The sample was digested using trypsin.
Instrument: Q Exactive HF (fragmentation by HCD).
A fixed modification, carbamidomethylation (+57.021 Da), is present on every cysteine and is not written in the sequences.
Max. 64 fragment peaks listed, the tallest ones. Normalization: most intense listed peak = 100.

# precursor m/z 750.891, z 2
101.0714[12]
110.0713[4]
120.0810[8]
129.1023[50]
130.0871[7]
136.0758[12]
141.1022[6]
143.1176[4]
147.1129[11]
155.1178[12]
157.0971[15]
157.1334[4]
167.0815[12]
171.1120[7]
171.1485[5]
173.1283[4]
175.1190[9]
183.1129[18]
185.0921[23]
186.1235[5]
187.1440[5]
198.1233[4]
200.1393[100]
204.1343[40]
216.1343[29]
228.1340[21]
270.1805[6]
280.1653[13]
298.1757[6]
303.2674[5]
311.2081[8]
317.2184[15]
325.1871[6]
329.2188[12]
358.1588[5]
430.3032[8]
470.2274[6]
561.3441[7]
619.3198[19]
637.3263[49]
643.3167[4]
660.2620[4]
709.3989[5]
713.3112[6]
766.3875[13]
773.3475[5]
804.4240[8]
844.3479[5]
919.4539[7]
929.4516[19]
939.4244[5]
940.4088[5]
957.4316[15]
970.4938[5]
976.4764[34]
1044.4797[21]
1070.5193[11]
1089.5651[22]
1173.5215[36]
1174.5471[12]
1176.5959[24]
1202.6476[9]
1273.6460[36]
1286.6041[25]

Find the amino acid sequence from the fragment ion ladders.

Charge 2+ and m/z 750.891 put the neutral mass of the precursor at 1499.767 Da.

y ladder as read from the C-terminus, with water plus a proton (19.018) as the base:
y1 147.1129: +128.0951 = K
y2 204.1343: +57.0214 = G
y3 317.2184: +113.0841 = L/I
y4 430.3032: +113.0848 = L/I
y5 561.3441: +131.0409 = M
y7 804.4240: +243.0799 = tentatively D + Q, or E + N, order unknown
y8 919.4539: +115.0299 = D
y9 976.4764: +57.0225 = G
y10 1089.5651: +113.0887 = L/I
y11 1176.5959: +87.0308 = S
y12 1273.6460: +97.0501 = P
Step from the last y ion to MH+: 227.13 = tentatively A + R, or L/I + N, or Q + V, order unknown

The b ions, taken from the N-terminus, build up from a proton (1.007):
b2 228.1340: +227.1267 = tentatively A + R, or L/I + N, or Q + V, order unknown
b3 325.1871: +97.0531 = P

The steps fix [gap 227.1267]PSLGD[gap 243.0799]MLLGK, where a mass stands for residues that they leave open. L stands for leucine or isoleucine, which have the same mass.

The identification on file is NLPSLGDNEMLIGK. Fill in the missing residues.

Gap 227.1267 -> NL (227.127)
Gap 243.0799 -> NE (243.086)
The peptide's calculated mass is 1499.765 Da.

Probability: 99%
Annotation:
| m/z | ion |
|---|---|
| 200.1393 | a2 |
| 129.1023 | y1-18 |
| 637.3263 | y12(2+) |
| 204.1343 | y2 |
| 1273.6460 | y12 |
| 976.4764 | y9 |
| 1176.5959 | y11 |
| 185.0921 | PS internal |
| 1089.5651 | y10 |
| 228.1340 | b2 |
| 157.0971 | PS-28 internal |
| 317.2184 | y3 |
| 280.1653 | LPS-18 internal |
| 167.0815 | PS-18 internal |
| 147.1129 | y1 |
| 804.4240 | y7 |
| 430.3032 | y4 |
| 171.1120 | LG internal |
| 561.3441 | y5 |
| 919.4539 | y8 |
| 130.0871 | y1-17 |
| 325.1871 | b3 |
| 470.2274 | PSLGD internal |
| 298.1757 | LPS internal |
| 186.1235 | y2-18 |
| 143.1176 | LG-28 internal |
Another precursor seems to contribute: SKIEDYFPEFAR, 2+, precursor 751.37. Ions: y1 175.1190, b2 216.1343, b3 329.2188, y5 619.3198, y6 766.3875, y7 929.4516, y8 1044.4797, y9 1173.5215, y10 1286.6041